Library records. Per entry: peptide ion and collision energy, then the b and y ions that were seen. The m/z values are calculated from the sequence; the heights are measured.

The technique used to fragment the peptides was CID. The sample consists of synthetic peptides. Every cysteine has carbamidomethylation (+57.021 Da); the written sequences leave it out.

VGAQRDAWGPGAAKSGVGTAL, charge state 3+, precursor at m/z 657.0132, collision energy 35
203.139 | 4 (y2),
361.208 | 4 (y4),
442.722 | 8 (b8++),
460.277 | 1 (y5),
471.233 | 15 (b9++),
512.294 | 3 (b5),
514.790 | 45 (y12++),
517.298 | 3 (y6),
519.759 | 5 (b10++),
543.301 | 35 (y13++),
548.270 | 10 (b11++),
583.789 | 42 (b12++),
604.330 | 14 (y7),
619.307 | 13 (b13++),
627.321 | 5 (b6),
636.341 | 12 (y14++),
671.859 | 3 (y15++),
683.355 | 9 (b14++),
698.358 | 8 (b7),
726.871 | 4 (b15++),
729.373 | 1 (y16++),
732.425 | 15 (y8),
755.381 | 10 (b16++),
803.462 | 27 (y9),
804.916 | 28 (b17++),
807.423 | 4 (y17++),
833.426 | 10 (b18++),
871.453 | 3 (y18++),
874.499 | 13 (y10),
884.437 | 100 (b8),
906.971 | 4 (y19++),
919.469 | 67 (b20++),
931.521 | 6 (y11),
935.482 | 1 (y20++),
941.459 | 40 (b9),
1028.573 | 8 (y12),
1085.595 | 4 (y13),
1237.607 | 1 (b13)

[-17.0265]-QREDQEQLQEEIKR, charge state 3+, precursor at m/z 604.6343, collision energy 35
175.119 | 8 (y1),
208.653 | 4 (y3++),
256.609 | 1 (b4++),
268.140 | 9 (b2),
273.174 | 2 (y4++),
303.214 | 12 (y2),
320.638 | 5 (b5++),
337.695 | 5 (y5++),
385.159 | 32 (b6++),
397.183 | 8 (b3),
401.725 | 23 (y6++),
416.298 | 23 (y3),
449.188 | 15 (b7++),
458.267 | 37 (y7++),
505.731 | 21 (b8++),
512.210 | 49 (b4),
522.296 | 12 (y8++),
545.341 | 44 (y4),
569.760 | 18 (b9++),
586.817 | 100 (y9++),
634.281 | 13 (b10++),
640.269 | 53 (b5),
650.846 | 13 (y10++),
674.383 | 90 (y5),
698.802 | 3 (b11++),
708.360 | 9 (y11++),
755.344 | 2 (b12++),
769.311 | 57 (b6),
772.881 | 9 (y12++),
802.442 | 75 (y6),
819.392 | 6 (b13++),
850.932 | 5 (y13++),
897.370 | 83 (b7),
915.526 | 35 (y7),
1010.454 | 31 (b8),
1043.584 | 5 (y8),
1138.512 | 8 (b9),
1267.555 | 2 (b10),
1396.598 | 4 (b11),
1509.682 | 1 (b12)

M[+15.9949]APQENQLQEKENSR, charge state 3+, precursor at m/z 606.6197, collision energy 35
219.080 | 3 (b2),
623.313 | 3 (y10++),
687.834 | 4 (y11++),
751.863 | 2 (y12++),
800.390 | 100 (y13++),
835.908 | 2 (y14++)

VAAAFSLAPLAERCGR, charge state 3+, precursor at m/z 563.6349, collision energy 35
171.113 | 3 (b2),
242.150 | 5 (b3),
313.187 | 5 (b4),
460.255 | 8 (b5),
479.748 | 6 (y8++),
515.267 | 18 (y9++),
547.287 | 2 (b6),
548.272 | 1 (y4),
571.809 | 14 (y10++),
615.325 | 43 (y11++),
660.372 | 3 (b7),
688.859 | 72 (y12++),
724.377 | 28 (y13++),
729.382 | 2 (b14++),
731.409 | 3 (b8),
759.896 | 100 (y14++),
795.414 | 13 (y15++),
941.545 | 4 (b10)

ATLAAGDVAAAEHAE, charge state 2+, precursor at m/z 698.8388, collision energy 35
219.098 | 2 (y2),
286.176 | 4 (b3),
356.156 | 27 (y3),
357.213 | 16 (b4),
399.193 | 2 (y8++),
428.250 | 21 (b5),
456.707 | 3 (y9++),
485.199 | 25 (y4),
520.736 | 3 (y11++),
556.236 | 69 (y5),
589.794 | 12 (b13++),
600.299 | 16 (b7),
612.796 | 25 (y13++),
625.312 | 56 (b14++),
627.273 | 66 (y6),
663.320 | 15 (y14++),
770.404 | 31 (b9),
797.379 | 24 (y8),
841.441 | 37 (b10),
912.406 | 32 (y9),
969.427 | 100 (y10),
1040.464 | 51 (y11),
1041.521 | 46 (b12),
1111.501 | 19 (y12),
1178.580 | 8 (b13),
1224.585 | 2 (y13),
1249.617 | 3 (b14)

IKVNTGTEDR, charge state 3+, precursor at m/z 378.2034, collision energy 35
242.186 | 60 (b2),
260.622 | 20 (y4++),
289.132 | 20 (y5++),
290.146 | 20 (y2),
307.187 | 20 (b6++),
357.711 | 100 (b7++),
419.188 | 60 (y3),
510.259 | 40 (y9++),
520.236 | 60 (y4)

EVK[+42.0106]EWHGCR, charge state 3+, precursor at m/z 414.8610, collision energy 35
229.118 | 1 (b2),
265.119 | 7 (y4++),
358.158 | 53 (y5++),
392.171 | 6 (y3),
422.680 | 100 (y6++),
507.732 | 24 (y7++),
528.266 | 2 (b4),
529.230 | 1 (y4)

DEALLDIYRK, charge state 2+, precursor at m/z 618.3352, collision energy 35
245.077 | 54 (b2),
303.214 | 2 (y2),
316.114 | 77 (b3),
347.698 | 1 (y5++),
404.240 | 6 (y6++),
429.198 | 30 (b4),
460.782 | 24 (y7++),
466.277 | 2 (y3),
496.300 | 64 (y8++),
542.282 | 11 (b5),
545.282 | 6 (b9++),
560.822 | 71 (y9++),
579.361 | 65 (y4),
657.309 | 11 (b6),
694.388 | 82 (y5),
770.393 | 3 (b7),
807.472 | 100 (y6),
920.556 | 30 (y7),
991.594 | 15 (y8),
1089.557 | 1 (b9)